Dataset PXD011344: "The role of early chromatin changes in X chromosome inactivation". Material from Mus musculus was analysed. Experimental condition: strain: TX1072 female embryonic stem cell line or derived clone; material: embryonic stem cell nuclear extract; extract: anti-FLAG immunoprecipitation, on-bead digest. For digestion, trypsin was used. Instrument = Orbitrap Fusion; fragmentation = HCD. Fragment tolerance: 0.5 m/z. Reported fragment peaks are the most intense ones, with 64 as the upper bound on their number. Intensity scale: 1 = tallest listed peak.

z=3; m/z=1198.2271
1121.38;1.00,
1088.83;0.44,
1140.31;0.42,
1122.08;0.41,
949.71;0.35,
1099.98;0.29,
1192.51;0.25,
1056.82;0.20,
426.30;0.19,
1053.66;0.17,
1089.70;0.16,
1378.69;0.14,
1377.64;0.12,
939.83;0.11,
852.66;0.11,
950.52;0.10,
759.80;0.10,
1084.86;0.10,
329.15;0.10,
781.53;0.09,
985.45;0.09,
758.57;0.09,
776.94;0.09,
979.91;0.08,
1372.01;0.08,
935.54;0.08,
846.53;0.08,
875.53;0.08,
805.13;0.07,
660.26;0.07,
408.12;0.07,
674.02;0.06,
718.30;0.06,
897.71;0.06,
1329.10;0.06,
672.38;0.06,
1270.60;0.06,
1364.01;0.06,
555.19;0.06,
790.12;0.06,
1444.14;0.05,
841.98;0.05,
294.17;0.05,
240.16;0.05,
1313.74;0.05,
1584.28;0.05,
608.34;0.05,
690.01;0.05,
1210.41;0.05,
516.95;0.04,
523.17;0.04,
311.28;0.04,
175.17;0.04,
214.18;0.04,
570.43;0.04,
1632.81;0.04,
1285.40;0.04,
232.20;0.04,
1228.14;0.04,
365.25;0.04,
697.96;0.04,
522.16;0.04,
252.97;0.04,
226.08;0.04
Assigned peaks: 294.17 [y2 +M(+15.99)K]; 365.25 [y3 +A]; 1210.41 [y12]; 1378.69 [y14 +PA]; 690.01 [y14++]; 758.57 [y15++ +H]; 985.45 [y20++]; 1084.86 [y23++ +GAA]; 1372.01 [y30++]; 1584.28 [y35++]; 1632.81 [y36++ +P]; 1088.83 [y36+++]; 1121.38 [y37+++ +P]; 1140.31 [y38+++ +G]; 175.17 [b2 +SS]; 232.20 [b3 +G]; 329.15 [b4 +P]; 426.30 [b5 +P]; 523.17 [b6 +P]; 776.94 [b19++]; 214.18 [b3-H2O]; 408.12 [b5-H2O]; 1056.82 [y22++ or y35+++]
Rank 1: SSGPPPPSGSSGSEAAAGAAAPASQHPATGTGAVQ(+0.98)TEAM(+15.99)K
Estimated probability: 0.35
Alternative assignments: SSGPPPPSGSSGSEAAAGAAAPASQ(+0.98)HPATGTGAVQTEAM(+15.99)K, probability 0.15; SSGPPPPSGSSGSEAAAGAAAPASQHPATGTGAVQTEAM(+15.99)K via the M+1 peak, probability 0.05; other, probability 0.45
Neutral mass: 3591.659 Da